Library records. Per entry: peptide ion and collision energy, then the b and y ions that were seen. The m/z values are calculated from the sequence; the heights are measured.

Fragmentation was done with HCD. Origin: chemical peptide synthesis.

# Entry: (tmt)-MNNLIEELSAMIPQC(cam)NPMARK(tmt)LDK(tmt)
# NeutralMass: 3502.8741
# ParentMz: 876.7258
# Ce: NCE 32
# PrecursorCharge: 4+
| M/Z | Rel. Int. | Annotation |
| :-: | :-: | :-: |
| 958.534 | 999 | y12 2+ |
| 639.359 | 260 | y12 3+ |
| 1073.550 | 160 | b7 |
| 1015.076 | 140 | y13 2+ |
| 376.276 | 130 | y1 |
| 815.465 | 130 | b5 |
| 702.381 | 120 | b4 |
| 1159.631 | 120 | y16 2+ |
| 1080.596 | 100 | y14 2+ |
| 944.507 | 80 | b6 |
| 1116.115 | 70 | y15 2+ |
| 589.297 | 40 | b3 |
| 1475.744 | 40 | b11 |
| 677.053 | 30 | y13 3+ |
| 744.412 | 30 | y15 3+ |
| 773.423 | 30 | y16 3+ |
| 910.008 | 30 | y11 2+ |
| 1186.634 | 30 | b8 |
| 1216.173 | 30 | y17 2+ |
| 1344.703 | 30 | b10 |
| 1345.216 | 30 | y19 2+ |
| 720.733 | 20 | y14 3+ |
| 765.963 | 20 | y9 2+ |
| 845.978 | 20 | y10 2+ |
| 1273.666 | 20 | b9 |

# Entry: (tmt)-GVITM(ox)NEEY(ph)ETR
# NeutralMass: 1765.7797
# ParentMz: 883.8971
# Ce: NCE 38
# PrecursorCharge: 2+
| M/Z | Rel. Int. | Annotation |
| :-: | :-: | :-: |
| 386.260 | 999 | b2 |
| 276.167 | 819 | y2 |
| 499.344 | 769 | b3 |
| 287.192 | 529 | b1 |
| 175.119 | 490 | y1 |
| 600.392 | 420 | b4 |
| 648.239 | 260 | y4 |
| 777.281 | 190 | y5 |
| 1020.367 | 130 | y7 |
| 405.209 | 70 | y3 |
| 747.427 | 70 | b5 |
| 906.324 | 50 | y6 |
| 990.513 | 50 | b7 |
| 1119.555 | 50 | b8 |
| 861.470 | 30 | b6 |
| 1268.450 | 30 | y9 |

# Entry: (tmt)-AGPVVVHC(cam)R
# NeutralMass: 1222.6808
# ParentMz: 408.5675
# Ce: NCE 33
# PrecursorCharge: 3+
| M/Z | Rel. Int. | Annotation |
| :-: | :-: | :-: |
| 358.229 | 999 | b2 |
| 554.350 | 729 | b4 |
| 472.209 | 460 | y3 |
| 571.277 | 400 | y4 |
| 653.418 | 220 | b5 |
| 236.608 | 200 | y3 2+ |
| 670.345 | 180 | y5 |
| 335.150 | 170 | y2 |
| 175.119 | 140 | y1 |
| 286.142 | 80 | y4 2+ |
| 301.207 | 80 | b1 |
| 455.282 | 60 | b3 |
| 769.414 | 30 | y6 |

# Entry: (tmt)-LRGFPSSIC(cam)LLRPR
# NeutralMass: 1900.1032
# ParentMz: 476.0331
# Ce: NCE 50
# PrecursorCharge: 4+
| M/Z | Rel. Int. | Annotation |
| :-: | :-: | :-: |
| 175.119 | 999 | y1 |
| 272.172 | 629 | y2 |
| 343.254 | 539 | b1 |
| 352.226 | 400 | b4 2+ |
| 444.269 | 270 | b6 2+ |
| 250.181 | 250 | b2 2+ |
| 487.785 | 220 | b7 2+ |
| 278.692 | 200 | b3 2+ |
| 400.753 | 150 | b5 2+ |
| 551.313 | 90 | y9 2+ |
| 703.445 | 80 | b4 |
| 814.472 | 80 | y6 |
| 974.562 | 70 | b7 |
| 271.182 | 60 | y4 2+ |
| 464.281 | 60 | y7 2+ |
| 541.357 | 60 | y4 |
| 887.530 | 60 | b6 |
| 428.273 | 50 | y3 |
| 654.441 | 40 | y5 |

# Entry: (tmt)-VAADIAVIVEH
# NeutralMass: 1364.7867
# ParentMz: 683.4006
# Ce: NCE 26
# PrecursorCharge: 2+
| M/Z | Rel. Int. | Annotation |
| :-: | :-: | :-: |
| 156.077 | 999 | y1 |
| 285.119 | 440 | y2 |
| 869.529 | 440 | b7 |
| 1210.724 | 380 | b10 |
| 982.613 | 340 | b8 |
| 384.188 | 300 | y3 |
| 1081.682 | 260 | b9 |
| 770.461 | 250 | b6 |
| 497.272 | 130 | y4 |
| 586.340 | 120 | b4 |
| 329.239 | 70 | b1 |
| 699.424 | 70 | b5 |
| 596.340 | 40 | y5 |
| 780.461 | 40 | y7 |
| 1037.563 | 40 | y10 |
| 400.276 | 20 | b2 |
| 448.248 | 20 | y8 2+ |
| 471.313 | 20 | b3 |
| 966.525 | 20 | y9 |

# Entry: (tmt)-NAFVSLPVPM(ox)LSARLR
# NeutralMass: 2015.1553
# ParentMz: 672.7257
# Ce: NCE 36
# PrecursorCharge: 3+
| M/Z | Rel. Int. | Annotation |
| :-: | :-: | :-: |
| 861.503 | 999 | b6 |
| 748.419 | 961 | b5 |
| 862.493 | 452 | y7 |
| 562.319 | 434 | b3 |
| 661.387 | 396 | b4 |
| 480.276 | 320 | y8 2+ |
| 175.119 | 283 | y1 |
| 959.545 | 264 | y8 |
| 415.250 | 226 | b2 |
| 1057.624 | 226 | b8 |
| 344.213 | 151 | b1 |
| 1058.614 | 151 | y9 |
| 358.232 | 94 | y6 2+ |
| 578.337 | 94 | y10 2+ |
| 602.373 | 94 | y5 |
| 715.457 | 75 | y6 |
| 1155.667 | 75 | y10 |
| 921.529 | 57 | b15 2+ |
| 958.556 | 57 | b7 |
| 288.203 | 38 | y2 |
| 678.395 | 38 | y12 2+ |
| 258.174 | 19 | y4 2+ |
| 515.341 | 19 | y4 |
| 801.463 | 19 | y14 2+ |
| 864.987 | 19 | b14 2+ |

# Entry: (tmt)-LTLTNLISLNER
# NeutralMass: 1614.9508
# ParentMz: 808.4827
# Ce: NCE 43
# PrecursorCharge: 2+
| M/Z | Rel. Int. | Annotation |
| :-: | :-: | :-: |
| 772.477 | 999 | b5 |
| 175.119 | 979 | y1 |
| 343.254 | 899 | b1 |
| 444.302 | 749 | b2 |
| 885.561 | 539 | b6 |
| 557.386 | 410 | b3 |
| 658.434 | 370 | b4 |
| 1273.711 | 340 | y11 |
| 618.321 | 270 | y5 |
| 1059.579 | 220 | y9 |
| 958.532 | 200 | y8 |
| 1172.663 | 160 | y10 |
| 998.645 | 150 | b7 |
| 304.162 | 140 | y2 |
| 418.204 | 140 | y3 |
| 731.405 | 140 | y6 |
| 844.489 | 130 | y7 |
| 531.289 | 100 | y4 |
| 1085.677 | 80 | b8 |

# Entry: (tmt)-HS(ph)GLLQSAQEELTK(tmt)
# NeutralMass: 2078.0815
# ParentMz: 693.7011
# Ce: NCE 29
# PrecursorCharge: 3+
| M/Z | Rel. Int. | Annotation |
| :-: | :-: | :-: |
| 477.323 | 999 | y2 |
| 376.276 | 789 | y1 |
| 590.407 | 539 | y3 |
| 719.450 | 539 | y4 |
| 848.493 | 370 | y5 |
| 473.241 | 360 | b6 2+ |
| 680.827 | 320 | b10 2+ |
| 704.333 | 250 | b4 |
| 616.305 | 240 | b9 2+ |
| 745.348 | 240 | b11 2+ |
| 817.417 | 210 | b5 |
| 945.476 | 170 | b6 |
| 976.551 | 140 | y6 |
| 516.758 | 130 | b7 2+ |
| 409.212 | 120 | b5 2+ |
| 688.385 | 90 | y10 2+ |
| 352.670 | 80 | b4 2+ |
| 1047.588 | 70 | y7 |
| 1134.620 | 70 | y8 |
| 552.276 | 60 | b8 2+ |
| 631.843 | 60 | y9 2+ |
| 367.229 | 50 | b1 |
| 801.890 | 40 | b12 2+ |
| 424.750 | 30 | y5 2+ |
| 567.814 | 30 | y8 2+ |